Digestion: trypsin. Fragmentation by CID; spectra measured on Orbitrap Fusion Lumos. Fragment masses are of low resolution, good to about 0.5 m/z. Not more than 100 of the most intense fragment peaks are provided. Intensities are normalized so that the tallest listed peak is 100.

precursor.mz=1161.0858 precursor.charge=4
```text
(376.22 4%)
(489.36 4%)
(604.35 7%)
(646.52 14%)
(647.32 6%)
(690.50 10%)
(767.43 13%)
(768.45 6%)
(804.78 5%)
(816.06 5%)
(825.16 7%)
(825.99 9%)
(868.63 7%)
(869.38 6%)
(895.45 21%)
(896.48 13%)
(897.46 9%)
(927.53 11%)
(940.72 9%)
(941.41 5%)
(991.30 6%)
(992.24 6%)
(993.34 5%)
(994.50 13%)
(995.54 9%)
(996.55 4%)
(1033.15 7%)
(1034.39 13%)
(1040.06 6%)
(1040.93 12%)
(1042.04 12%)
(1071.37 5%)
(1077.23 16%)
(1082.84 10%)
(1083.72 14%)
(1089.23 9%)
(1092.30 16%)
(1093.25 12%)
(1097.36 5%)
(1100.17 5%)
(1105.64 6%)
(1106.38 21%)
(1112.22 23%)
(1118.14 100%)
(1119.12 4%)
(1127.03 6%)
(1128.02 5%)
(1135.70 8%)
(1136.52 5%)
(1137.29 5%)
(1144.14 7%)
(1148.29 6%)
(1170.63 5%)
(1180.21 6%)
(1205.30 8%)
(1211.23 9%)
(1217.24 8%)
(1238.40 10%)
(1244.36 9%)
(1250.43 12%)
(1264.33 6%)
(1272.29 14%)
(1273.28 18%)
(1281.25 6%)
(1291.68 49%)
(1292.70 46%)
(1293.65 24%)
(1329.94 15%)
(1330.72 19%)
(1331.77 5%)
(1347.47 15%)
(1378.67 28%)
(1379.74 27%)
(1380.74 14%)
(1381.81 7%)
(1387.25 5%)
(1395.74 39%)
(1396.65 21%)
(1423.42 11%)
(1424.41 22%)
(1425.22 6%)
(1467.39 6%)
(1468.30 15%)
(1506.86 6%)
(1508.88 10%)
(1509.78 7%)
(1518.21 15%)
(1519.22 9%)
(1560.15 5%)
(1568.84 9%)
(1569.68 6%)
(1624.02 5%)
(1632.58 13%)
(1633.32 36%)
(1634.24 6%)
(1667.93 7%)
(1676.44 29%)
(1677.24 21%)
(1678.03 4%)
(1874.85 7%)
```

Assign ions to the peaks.
376.22: y1+, 489.36: y2+, 604.35: y3+, 767.43: y4+, 895.45: y5+, 994.50: y6+, 1291.68: y9+, 646.52: y9++, 1378.67: y10+, 1506.86: y11+, 868.63: b15++, 940.72: b17++, 1092.30: b20++, 1135.70: b21++, 1272.29: b23++, 1329.94: b24++, 1467.39: b27++, 1518.21: b28++, 1632.58: b30++, 1508.88: b28-H2O++, 995.54: y6+ M+1, 1292.70: y9+ M+1, 1379.74: y10+ M+1

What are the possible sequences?
[TMT6plex]-TAQALAQLAAQHSQSGSTTTSSWDMGSTTQSPSLVQYDLK[TMT6plex]
Confidence: 99%